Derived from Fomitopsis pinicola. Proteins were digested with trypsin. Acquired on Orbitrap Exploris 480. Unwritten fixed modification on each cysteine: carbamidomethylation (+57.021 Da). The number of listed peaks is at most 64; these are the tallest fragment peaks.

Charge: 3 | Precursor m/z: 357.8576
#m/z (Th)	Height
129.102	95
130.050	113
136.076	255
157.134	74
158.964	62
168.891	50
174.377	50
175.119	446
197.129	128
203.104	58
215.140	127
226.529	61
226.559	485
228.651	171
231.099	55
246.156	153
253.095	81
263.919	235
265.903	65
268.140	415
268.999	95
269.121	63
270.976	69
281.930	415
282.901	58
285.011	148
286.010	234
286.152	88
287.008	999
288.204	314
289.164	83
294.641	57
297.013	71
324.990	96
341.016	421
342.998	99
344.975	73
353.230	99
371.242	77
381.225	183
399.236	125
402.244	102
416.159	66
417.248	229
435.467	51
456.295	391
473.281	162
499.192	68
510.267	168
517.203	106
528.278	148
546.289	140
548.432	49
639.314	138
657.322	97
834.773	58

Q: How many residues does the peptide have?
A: Peptide length = 9 residues.

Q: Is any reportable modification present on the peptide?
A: No modification to report.

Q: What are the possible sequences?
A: YDHTVPLAR
Confidence: very high, 98%

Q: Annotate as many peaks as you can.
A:
m/z 175.119: y1
m/z 246.156: y2
m/z 456.295: y4
m/z 228.651: y4(2+)
m/z 416.159: b3
m/z 517.203: b4
m/z 499.192: b4-H2O
m/z 136.076: imm(Y)

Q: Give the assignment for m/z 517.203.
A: Peak m/z 517.203 -> b4: the first 4 residues (YDHT), charge 1+.

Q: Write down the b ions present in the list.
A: b3 and b4.

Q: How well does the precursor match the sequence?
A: From the calculated m/z, 357.8576, an error of +0.1 ppm follows.

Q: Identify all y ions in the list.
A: y1, y2 and y4.